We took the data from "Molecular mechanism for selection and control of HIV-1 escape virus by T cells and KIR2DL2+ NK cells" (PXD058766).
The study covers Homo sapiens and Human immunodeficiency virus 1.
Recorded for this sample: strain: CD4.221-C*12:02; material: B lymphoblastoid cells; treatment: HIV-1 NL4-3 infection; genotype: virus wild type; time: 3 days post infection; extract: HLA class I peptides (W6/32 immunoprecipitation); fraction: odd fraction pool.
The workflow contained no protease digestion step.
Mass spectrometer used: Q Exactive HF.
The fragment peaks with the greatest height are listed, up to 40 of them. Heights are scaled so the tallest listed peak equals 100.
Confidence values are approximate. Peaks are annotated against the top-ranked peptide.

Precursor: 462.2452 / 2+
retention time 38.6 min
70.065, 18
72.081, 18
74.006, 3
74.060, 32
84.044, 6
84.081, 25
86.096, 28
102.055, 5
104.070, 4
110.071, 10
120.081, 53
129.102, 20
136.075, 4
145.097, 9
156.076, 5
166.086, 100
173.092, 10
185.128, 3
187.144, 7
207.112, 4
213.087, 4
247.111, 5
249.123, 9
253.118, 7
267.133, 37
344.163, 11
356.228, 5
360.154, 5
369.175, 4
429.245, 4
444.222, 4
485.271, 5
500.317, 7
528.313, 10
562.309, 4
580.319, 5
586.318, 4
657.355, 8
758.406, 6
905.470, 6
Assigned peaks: 72.081 is imm(V) | 74.060 is a1 | 84.044 is imm(E-H2O) | 84.081 is imm(K-NH3) | 102.055 is imm(E) | 120.081 is imm(F) | 145.097 is a2 | 166.086 is y1 | 173.092 is b2 | 249.123 is y2-H2O | 267.133 is y2 | 356.228 is int(KGAV) | 429.245 is b5 | 500.317 is a6 | 528.313 is b6 | 657.355 is b7 | 758.406 is b8
Match: TAKGAVETF
Assignment confidence: confident
Lower-ranked matches: n/a
Modifications: none | Calculated monoisotopic mass: 922.4760 Da | Precursor error: -0.2 ppm | Explained intensity: 67% | Bonds covered: 5 of 8 | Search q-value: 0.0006 | Observed mass: 922.476 Da